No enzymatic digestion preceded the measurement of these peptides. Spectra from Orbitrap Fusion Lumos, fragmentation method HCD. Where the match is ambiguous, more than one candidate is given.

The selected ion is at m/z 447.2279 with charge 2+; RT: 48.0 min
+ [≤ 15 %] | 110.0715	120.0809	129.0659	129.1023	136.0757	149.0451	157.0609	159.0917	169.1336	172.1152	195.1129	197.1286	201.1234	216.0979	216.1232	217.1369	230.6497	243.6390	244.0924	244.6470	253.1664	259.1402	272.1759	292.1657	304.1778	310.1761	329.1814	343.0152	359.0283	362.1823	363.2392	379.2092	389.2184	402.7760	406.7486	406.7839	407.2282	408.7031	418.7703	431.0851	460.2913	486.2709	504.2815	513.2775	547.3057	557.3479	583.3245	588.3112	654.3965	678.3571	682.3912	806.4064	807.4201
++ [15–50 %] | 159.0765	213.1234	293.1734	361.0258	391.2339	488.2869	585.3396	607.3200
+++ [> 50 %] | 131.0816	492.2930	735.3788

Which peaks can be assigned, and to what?
379.2092 [y3], 492.2930 [y4], 607.3200 [y5], 678.3571 [y6], 735.3788 [y7], 159.0765 [b2], 216.0979 [b3], 362.1823 [y3-NH3], 131.0816 [a2], 129.0659 [internal AG], 244.0924 [internal GAD], 120.0809 [imm F]

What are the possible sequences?
SAGADIRGF
Posterior probability: 99%